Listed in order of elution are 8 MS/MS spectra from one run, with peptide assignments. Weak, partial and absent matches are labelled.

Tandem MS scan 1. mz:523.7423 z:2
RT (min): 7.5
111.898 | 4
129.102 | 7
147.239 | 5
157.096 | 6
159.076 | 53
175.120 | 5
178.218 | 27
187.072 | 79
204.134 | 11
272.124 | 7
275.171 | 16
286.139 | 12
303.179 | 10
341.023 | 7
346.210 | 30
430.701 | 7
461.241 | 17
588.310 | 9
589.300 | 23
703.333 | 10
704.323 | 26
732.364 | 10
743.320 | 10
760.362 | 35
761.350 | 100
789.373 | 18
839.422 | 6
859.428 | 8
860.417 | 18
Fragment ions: -
Peptide matches: no peptide assigned
Observed mass: 1045.470 Da

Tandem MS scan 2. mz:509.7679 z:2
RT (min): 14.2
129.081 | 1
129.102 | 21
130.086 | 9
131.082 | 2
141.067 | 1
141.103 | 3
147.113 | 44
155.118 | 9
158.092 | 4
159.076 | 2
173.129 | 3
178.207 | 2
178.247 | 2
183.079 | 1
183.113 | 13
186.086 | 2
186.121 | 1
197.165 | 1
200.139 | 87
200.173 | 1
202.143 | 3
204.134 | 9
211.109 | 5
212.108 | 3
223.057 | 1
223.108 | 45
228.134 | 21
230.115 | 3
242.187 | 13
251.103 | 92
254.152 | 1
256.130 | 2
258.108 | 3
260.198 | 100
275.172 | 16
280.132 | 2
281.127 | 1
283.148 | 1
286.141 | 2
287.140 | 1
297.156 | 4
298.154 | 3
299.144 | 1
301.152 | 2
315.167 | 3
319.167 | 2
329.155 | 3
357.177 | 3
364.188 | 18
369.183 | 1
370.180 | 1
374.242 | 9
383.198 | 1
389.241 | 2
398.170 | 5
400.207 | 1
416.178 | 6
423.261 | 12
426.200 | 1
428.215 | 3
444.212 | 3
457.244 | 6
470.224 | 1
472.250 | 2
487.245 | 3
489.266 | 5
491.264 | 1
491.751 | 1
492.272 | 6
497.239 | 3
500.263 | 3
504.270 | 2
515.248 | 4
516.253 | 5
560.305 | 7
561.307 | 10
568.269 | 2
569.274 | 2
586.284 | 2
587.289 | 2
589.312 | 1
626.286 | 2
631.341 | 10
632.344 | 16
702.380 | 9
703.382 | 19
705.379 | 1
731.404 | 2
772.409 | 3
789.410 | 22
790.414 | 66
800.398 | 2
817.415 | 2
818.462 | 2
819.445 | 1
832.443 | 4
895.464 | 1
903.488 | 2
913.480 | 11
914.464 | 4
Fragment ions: y_1 147.113, y_3 389.241, y_4 504.270, y_6 731.404, y_7 832.443, y_8 903.488, b_2 186.086, b_3 287.140, y_1-H2O 129.102, y_1-NH3 130.086, y_4-NH3 487.245, b_5-NH3 497.239, a_2 158.092, prec-H2O^2 500.263
Peptide matches: {"NATNIDIEK selected as M+1": "65%", "another sequence or form": "35%"}
Observed mass: 1017.521 Da (M+1 peak)

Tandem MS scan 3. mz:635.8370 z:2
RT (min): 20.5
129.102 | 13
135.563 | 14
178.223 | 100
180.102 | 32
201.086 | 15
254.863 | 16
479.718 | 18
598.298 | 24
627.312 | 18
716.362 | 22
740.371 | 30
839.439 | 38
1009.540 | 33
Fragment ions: y_5 598.298, y_7 740.371, y_8 839.439, y_10 1009.540
Peptide matches: {"LM[Oxidation]AVVAAPNPDR selected as M+1": "90%"}
Theoretical neutral mass: 1268.6547 Da | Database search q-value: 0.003 | Observed mass: 1269.659 Da (M+1 peak)

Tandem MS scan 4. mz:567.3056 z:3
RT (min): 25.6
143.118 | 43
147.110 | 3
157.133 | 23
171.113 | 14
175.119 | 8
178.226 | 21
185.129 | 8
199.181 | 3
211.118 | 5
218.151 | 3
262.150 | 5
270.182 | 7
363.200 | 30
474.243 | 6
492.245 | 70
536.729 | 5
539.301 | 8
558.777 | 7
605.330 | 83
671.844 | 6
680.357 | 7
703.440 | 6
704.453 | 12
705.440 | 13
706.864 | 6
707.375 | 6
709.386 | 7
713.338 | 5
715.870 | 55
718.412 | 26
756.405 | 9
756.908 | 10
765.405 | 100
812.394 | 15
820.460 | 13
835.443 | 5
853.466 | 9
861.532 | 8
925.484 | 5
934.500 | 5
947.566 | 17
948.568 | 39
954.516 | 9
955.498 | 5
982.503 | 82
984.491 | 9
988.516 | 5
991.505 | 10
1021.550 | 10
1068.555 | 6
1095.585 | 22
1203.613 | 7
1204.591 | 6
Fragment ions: -
Peptide matches: not identified
Observed mass: 1698.895 Da

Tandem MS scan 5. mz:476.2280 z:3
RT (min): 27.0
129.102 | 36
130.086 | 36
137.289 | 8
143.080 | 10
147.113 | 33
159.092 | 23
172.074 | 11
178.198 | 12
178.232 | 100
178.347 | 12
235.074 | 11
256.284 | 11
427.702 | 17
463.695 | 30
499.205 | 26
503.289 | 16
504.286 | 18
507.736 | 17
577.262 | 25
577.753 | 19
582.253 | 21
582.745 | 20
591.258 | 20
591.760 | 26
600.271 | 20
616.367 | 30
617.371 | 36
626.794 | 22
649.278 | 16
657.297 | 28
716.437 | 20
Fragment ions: y_1 147.113, y_9^2 507.736, y_11^2 600.271, y_12^2 657.297, y_1-H2O 129.102, y_1-NH3 130.086, y_11-H2O^2 591.258, y_11-NH3^2 591.760
Peptide matches: {"LNGQVFNDAPSVK + a calcium ion in place of two protons (+37.947 Da) (site open)": "40%", "another sequence or form": "60%"}
Observed mass: 1425.662 Da

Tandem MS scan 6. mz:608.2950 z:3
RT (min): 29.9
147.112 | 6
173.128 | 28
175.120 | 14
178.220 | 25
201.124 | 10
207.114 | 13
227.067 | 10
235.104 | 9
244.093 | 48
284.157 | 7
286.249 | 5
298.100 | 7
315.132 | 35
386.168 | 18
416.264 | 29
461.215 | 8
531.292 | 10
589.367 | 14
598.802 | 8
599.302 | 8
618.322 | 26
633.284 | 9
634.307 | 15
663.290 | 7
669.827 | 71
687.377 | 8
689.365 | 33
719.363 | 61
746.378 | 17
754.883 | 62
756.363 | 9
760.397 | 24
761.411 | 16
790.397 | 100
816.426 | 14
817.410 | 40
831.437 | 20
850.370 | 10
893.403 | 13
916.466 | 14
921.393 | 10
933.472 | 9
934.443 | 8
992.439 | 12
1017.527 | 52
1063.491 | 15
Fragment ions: -
Peptide matches: no peptide assigned
Observed mass: 1821.863 Da

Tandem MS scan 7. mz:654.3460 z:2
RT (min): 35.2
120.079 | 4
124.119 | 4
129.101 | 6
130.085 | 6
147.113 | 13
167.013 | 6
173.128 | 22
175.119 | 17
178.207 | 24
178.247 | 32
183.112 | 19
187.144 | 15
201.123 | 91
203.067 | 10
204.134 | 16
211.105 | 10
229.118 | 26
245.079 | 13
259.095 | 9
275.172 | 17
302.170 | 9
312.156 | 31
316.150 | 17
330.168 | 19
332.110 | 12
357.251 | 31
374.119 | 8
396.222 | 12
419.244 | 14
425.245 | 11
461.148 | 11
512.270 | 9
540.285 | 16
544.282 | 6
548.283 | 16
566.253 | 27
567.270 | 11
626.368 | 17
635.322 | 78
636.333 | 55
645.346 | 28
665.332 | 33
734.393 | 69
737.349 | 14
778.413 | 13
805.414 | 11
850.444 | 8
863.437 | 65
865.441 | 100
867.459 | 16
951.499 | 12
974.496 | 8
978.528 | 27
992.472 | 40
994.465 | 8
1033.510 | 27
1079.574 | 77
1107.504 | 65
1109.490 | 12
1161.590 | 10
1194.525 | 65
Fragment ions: y_1 147.113, y_2 204.134, y_3 275.172, y_6 566.253, y_7 665.332, y_8 778.413, y_9 865.441, y_10 978.528, y_11 1079.574, y_11^2 540.285, b_2 229.118, b_3 330.168, b_10 1033.510, b_12 1161.590, y_1-H2O 129.101, y_1-NH3 130.085, b_2-H2O 211.105, b_3-H2O 312.156, b_4-H2O 425.245, b_5-H2O 512.270, a_2 201.123, a_3 302.170, prec-H2O^2 645.346
Peptide matches: {"EVTISLVGPDAGK + a sodium ion in place of a proton (+21.982 Da) (site open)": "90%"}
Observed mass: 1306.677 Da

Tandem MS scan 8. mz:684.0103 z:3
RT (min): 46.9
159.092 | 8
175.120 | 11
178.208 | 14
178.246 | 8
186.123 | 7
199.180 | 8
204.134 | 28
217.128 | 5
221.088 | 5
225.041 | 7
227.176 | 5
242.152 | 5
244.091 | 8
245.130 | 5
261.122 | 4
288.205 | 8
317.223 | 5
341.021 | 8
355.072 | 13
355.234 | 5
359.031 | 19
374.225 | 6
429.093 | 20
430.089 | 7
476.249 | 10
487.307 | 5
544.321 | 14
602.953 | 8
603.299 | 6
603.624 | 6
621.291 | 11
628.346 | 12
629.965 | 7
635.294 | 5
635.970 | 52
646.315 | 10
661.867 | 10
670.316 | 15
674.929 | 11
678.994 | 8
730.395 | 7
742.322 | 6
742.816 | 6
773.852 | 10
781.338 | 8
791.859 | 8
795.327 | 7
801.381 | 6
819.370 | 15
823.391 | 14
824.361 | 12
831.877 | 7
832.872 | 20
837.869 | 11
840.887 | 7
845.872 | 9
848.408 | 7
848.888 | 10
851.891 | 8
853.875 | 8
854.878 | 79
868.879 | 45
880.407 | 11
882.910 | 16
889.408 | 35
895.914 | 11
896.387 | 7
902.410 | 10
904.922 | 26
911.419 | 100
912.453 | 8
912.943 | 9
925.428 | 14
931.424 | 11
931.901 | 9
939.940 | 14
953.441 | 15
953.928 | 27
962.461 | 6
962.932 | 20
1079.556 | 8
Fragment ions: y_1 175.120, y_4 476.249, y_14^2 742.322, y_15^2 791.859, y_16^2 848.408, y_18^3 646.315, b_2 227.176, b_3 355.234, y_8-NH3 801.381, a_2 199.180
Peptide matches: {"LLQLVVDTSPQGGLDEATR + a calcium ion in place of two protons (+37.947 Da) (site open)": "40%", "another sequence or form": "60%"}
Observed mass: 2049.009 Da

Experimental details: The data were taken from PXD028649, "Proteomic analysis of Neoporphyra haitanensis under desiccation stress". The sample was sourced from Pyropia haitanensis. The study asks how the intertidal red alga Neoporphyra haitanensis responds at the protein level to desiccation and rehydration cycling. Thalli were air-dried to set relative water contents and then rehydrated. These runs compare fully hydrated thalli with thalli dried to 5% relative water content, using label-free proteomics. Digestion enzyme: trypsin. Measured on Orbitrap Fusion Lumos (HCD).